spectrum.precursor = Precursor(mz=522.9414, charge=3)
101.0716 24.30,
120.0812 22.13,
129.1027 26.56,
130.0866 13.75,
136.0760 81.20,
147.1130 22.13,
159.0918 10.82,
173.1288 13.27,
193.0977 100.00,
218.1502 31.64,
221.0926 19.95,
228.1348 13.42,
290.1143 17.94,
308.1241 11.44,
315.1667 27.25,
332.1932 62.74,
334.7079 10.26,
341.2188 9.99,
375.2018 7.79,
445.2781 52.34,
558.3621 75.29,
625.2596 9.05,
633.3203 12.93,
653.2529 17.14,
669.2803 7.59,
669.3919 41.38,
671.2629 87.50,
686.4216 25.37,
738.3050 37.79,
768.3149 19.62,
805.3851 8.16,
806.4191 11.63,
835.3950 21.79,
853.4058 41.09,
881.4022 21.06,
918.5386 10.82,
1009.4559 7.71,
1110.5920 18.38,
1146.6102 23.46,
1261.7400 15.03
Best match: GYSLPEPIQLLNAK with an aluminium ion in place of three protons (+23.958 Da); the site is not settled (90%)
Protein match: Bifunctional ligase/repressor BirA (birA, P06709)
Protein positions: 57-70
Organism: Escherichia coli
Assignments: y1 at 147.1130; y2 at 218.1502; y3 at 332.1932; y4 at 445.2781; y5 at 558.3621; y6 at 686.4216; y10 at 1146.6102; b2 at 221.0926; b3 at 308.1241; b6 at 671.2629; b7 at 768.3149; b8 at 881.4022; b9 at 1009.4559; y1-H2O at 129.1027; y1-NH3 at 130.0866; y3-NH3 at 315.1667; y6-NH3 at 669.3919; b3-H2O at 290.1143; b6-H2O at 653.2529; a2 at 193.0977; a8 at 853.4058; internal LN at 228.1348; internal LLN at 341.2188; Q immonium at 101.0716; Y immonium at 136.0760

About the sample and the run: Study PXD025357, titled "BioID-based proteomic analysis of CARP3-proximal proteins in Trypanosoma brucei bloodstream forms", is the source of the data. Organism: Trypanosoma brucei. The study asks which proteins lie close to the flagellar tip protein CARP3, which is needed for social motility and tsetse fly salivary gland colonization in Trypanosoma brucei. Sample conditions: material: cells; time: bloodstream form. Digestion: trypsin. The data come from Q Exactive. The software merged each recognised isotope cluster into one peak at charge 1.